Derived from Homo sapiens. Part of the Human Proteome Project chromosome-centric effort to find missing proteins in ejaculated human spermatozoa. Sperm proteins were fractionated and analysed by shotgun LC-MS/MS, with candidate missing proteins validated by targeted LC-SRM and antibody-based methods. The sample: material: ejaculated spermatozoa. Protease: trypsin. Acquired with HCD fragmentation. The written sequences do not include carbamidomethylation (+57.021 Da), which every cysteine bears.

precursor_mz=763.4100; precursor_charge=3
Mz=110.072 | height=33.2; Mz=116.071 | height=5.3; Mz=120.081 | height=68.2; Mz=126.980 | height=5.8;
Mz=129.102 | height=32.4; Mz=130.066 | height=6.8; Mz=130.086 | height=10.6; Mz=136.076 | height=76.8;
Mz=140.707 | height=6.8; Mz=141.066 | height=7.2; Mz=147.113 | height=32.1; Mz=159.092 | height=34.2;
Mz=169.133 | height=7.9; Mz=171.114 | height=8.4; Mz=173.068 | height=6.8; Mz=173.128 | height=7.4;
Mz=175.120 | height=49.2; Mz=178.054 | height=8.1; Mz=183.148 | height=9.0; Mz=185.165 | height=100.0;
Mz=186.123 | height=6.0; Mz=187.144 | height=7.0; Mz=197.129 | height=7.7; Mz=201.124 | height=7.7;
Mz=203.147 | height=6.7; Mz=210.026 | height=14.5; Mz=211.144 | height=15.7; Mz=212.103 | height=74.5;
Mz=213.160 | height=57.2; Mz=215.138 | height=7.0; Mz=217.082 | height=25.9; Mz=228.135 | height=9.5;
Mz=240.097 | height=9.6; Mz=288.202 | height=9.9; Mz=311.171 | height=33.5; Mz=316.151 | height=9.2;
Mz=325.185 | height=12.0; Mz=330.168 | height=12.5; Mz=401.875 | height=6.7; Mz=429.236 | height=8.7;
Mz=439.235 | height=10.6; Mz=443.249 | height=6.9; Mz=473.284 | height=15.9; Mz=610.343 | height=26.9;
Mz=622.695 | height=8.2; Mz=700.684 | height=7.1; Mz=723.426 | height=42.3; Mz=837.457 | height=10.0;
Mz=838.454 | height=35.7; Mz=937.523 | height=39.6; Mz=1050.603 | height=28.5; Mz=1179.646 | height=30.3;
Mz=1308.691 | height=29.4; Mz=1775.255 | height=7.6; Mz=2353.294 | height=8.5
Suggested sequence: LVTDLPNVQEEIVN[+0.9840]IHNALR (0.99)
Calculated mass: 2287.2172 Da
Intensity explained: 62%
Protein match: Cysteine-rich secretory protein 1 (CRISP1, P54107)
Precursor neutral mass: 2287.208 Da
Stretches of unproven order: L1-V2, T3-D4, L5-Q9, N17-A18
Ion assignments: 110.072 (imm. H), 173.128 (int VT-CO), 175.120 (y1+), 183.148 (int LP-CO), 185.165 (a2+), 201.124 (int VT), 211.144 (int LP), 212.103 (int PN), 213.160 (b2+), 217.082 (int TD), 228.135 (int VQ), 288.202 (y2+), 311.171 (int PNV), 316.151 (int VTD), 325.185 (int LPN), 330.168 (int TDL), 429.236 (b4+), 473.284 (y4+), 610.343 (y5+), 723.426 (y6+), 838.454 (y7+), 937.523 (y8+), 1050.603 (y9+), 1179.646 (y10+), 1308.691 (y11+)